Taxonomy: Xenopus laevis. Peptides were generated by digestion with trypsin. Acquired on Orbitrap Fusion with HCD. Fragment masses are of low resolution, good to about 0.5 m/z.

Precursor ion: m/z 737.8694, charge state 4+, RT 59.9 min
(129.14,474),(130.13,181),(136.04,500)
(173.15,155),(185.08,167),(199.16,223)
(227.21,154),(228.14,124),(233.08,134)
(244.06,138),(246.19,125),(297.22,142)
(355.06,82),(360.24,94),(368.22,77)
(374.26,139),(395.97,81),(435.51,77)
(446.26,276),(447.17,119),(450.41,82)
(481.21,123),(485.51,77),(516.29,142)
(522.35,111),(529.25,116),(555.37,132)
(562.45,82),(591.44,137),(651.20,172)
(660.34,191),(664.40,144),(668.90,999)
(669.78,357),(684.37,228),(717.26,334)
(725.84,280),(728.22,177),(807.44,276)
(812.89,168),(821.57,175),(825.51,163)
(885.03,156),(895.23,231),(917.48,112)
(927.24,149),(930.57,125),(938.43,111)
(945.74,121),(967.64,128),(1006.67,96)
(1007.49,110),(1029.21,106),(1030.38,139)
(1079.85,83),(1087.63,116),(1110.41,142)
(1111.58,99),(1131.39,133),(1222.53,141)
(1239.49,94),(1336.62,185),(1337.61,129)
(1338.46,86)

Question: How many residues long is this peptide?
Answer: It contains 27 residues.

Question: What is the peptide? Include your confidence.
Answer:
1. VKPAQALIDNDGLYNPECDTNGVFKAR (confidence 99%)

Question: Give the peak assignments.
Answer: imm(Y) (136.04), y_2 (246.19), a_3 (297.22), b_7²⁺ (355.06), a_4 (368.22), y_3 (374.26), y_13-H2O²⁺ or y_13-NH3²⁺ (717.26), y_13²⁺ (725.84), b_8 (821.57), y_9 (1007.49), b_19²⁺ (1029.21), b_20²⁺ (1079.85), y_10 (1110.41), y_10 iso1 (1111.58), b_12 or y_11-NH3 (1222.53), y_11 (1239.49), y_12 (1336.62), y_12 iso1 (1337.61)